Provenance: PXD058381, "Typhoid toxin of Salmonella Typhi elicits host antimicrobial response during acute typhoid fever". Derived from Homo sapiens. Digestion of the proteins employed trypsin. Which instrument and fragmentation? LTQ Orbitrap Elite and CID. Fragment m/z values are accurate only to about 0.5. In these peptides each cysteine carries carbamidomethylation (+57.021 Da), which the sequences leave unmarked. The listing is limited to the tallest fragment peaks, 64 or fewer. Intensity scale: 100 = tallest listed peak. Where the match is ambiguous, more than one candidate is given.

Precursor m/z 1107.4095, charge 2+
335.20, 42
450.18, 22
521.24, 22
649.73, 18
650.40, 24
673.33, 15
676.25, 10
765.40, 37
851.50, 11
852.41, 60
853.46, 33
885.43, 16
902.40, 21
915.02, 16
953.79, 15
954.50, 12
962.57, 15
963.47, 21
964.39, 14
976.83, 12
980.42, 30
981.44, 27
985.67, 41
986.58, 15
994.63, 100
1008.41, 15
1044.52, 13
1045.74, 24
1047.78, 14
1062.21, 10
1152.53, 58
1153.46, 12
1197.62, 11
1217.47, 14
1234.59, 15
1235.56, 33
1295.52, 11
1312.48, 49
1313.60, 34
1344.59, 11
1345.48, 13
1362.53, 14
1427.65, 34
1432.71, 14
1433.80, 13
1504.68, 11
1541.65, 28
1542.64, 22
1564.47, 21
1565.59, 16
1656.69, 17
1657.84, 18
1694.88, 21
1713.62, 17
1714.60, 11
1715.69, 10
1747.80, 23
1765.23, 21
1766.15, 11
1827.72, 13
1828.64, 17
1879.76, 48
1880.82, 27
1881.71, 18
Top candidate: LLCNGDNDCGDQSDEAN[Deamidated]CR
Est. probability: 99%
Alternatives: none in contention
Precursor error: -0.5 ppm
Intensity explained: 67%
Source protein: Complement component C8 beta chain (C8B, P07358)
Position in protein: 138-156
Species: Homo sapiens
Order not shown by the fragments: G10-D11, C18-R19
Fragment ions:
335.20: y2
450.18: y3
521.24: y4
650.40: y5
673.33: b6
765.40: y6
852.41: y7
853.46: y7 M+1
885.43: b8-NH3
902.40: b8
963.47: y8-NH3
964.39: y8-NH3 M+1
980.42: y8
994.63: y17++
1044.52: b9-H2O
1152.53: y10
1153.46: y10 M+1
1217.47: b11-NH3
1234.59: b11
1295.52: y11-NH3
1312.48: y11
1313.60: y11 M+1
1344.59: b12-H2O
1345.48: b12-NH3
1362.53: b12
1427.65: y12
1541.65: y13
1542.64: y13 M+1
1656.69: y14
1657.84: y14 M+1
1713.62: y15
1714.60: y15 M+1
1827.72: y16
1828.64: y16 M+1
1879.76: b17
1880.82: b17 M+1